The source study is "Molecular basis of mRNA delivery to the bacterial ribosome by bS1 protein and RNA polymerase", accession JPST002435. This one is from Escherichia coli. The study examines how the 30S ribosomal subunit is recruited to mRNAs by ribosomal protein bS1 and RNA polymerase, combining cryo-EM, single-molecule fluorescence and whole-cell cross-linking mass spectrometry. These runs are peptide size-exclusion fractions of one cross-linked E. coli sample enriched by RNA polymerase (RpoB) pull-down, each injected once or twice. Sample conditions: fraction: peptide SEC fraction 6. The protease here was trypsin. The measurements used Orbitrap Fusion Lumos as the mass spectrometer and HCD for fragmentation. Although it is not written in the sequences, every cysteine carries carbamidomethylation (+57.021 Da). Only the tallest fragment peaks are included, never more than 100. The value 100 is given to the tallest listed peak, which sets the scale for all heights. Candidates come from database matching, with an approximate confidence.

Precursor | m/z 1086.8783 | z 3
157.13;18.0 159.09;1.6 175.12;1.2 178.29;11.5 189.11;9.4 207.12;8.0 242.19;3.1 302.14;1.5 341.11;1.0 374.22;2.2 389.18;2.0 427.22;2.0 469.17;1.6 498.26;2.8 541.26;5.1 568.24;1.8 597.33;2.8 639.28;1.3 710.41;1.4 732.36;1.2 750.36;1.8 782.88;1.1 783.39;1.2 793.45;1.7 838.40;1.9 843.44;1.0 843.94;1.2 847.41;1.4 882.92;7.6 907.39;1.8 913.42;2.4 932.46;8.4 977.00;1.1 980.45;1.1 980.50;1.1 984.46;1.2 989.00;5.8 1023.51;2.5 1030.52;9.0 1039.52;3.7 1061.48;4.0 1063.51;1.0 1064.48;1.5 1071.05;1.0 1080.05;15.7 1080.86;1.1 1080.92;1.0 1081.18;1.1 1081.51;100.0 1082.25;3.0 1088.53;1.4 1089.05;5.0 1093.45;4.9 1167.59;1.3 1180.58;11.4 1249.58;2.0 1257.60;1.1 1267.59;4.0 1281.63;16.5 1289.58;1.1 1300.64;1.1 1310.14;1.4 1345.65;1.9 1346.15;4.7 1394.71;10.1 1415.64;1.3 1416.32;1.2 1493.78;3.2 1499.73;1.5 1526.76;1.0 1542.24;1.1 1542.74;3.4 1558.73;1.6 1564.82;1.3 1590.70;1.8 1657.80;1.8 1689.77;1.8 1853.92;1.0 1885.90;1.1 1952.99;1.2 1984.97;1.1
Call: MKKTAEDYLGEPVTEAVITVPAYFNDAQR at M+2
Chance of being right: 0.90
Matched intensity: 57%; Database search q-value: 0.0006; From protein: Chaperone protein DnaK (dnaK, P0A6Z0); Protein's organism: Escherichia coli; Order not fixed by the main ion series: M1-L9, G10-E15, F24-D26, A27-Q28
Fragment matches: 175.12 = y1, 374.22 = y3, 750.36 = y6, 913.42 = y7, 984.46 = y8, 1081.51 = y9, 541.26 = y9²⁺, 1180.58 = y10, 1281.63 = y11, 1394.71 = y12, 1493.78 = y13, 1564.82 = y14, 1089.05 = y20²⁺, 1064.48 = y9-NH3, 1063.51 = b9-NH3, 1249.58 = b11-NH3, 1345.65 = b12-H2O, 838.40 = b15-NH3²⁺, 1030.52 = b19-NH3²⁺, 1080.05 = b20-NH3²⁺, 302.14 = int TAE, 427.22 = int EPVT, 498.26 = int PVTEA, 597.33 = int PVTEAV